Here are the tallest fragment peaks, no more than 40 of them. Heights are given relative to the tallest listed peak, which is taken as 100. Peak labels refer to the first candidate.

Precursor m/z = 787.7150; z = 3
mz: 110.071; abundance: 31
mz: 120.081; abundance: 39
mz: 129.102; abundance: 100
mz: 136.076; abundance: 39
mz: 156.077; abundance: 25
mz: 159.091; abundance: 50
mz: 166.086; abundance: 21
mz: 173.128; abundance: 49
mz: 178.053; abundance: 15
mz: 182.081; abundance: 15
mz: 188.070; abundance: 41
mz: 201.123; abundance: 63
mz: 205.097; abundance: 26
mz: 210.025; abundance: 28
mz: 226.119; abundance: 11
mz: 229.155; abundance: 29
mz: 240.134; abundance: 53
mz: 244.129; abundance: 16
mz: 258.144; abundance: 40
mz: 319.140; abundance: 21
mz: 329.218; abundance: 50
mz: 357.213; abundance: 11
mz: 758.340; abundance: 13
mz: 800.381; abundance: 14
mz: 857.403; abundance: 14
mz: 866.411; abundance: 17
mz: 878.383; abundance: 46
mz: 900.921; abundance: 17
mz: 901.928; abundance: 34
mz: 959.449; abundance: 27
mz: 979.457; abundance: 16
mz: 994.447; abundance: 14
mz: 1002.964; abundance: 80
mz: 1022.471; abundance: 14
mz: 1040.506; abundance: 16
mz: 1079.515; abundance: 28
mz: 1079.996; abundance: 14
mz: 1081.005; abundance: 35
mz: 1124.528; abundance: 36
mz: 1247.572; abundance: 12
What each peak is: 205.10: y1 +W | 319.14: y2 +N | 878.38: y7 | 1247.57: y11 | 866.41: y15^2 | 901.93: y16^2 +A | 959.45: y17^2 +D | 1002.96: y18^2 +S | 1081.01: y20^2 +GV | 1124.53: y21^2 +S | 201.12: b2 +LS | 258.14: b3 +G | 357.21: b4 +V | 857.40: y15-18^2 | 994.45: y18-17^2 | 240.13: b3-18 | 173.13: a2 | 329.22: a4 | 226.12: internal-QP | 244.13: internal-SGV | 120.08: immonium F | 159.09: immonium W
Possible identities:
1. LSGVSDAEARQPGKSPPFSMNW | 99%
Share of listed intensity explained: 61%
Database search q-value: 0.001
From protein: Double-stranded RNA-specific editase B2 (ADARB2, Q9NS39)
Organism: Homo sapiens
Observed mass: 2360.123 Da
Residues the ladder does not order: E8-Q11, P12-S15, P16-M20

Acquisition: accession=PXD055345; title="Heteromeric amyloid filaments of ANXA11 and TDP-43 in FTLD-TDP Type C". Organism of origin: Homo sapiens. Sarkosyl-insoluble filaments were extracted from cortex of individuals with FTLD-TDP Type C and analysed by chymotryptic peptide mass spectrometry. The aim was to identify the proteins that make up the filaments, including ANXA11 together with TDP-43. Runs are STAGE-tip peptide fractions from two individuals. The protein sample was treated with chymotrypsin for digestion. Acquisition details: instrument Q Exactive Plus, fragmentation HCD.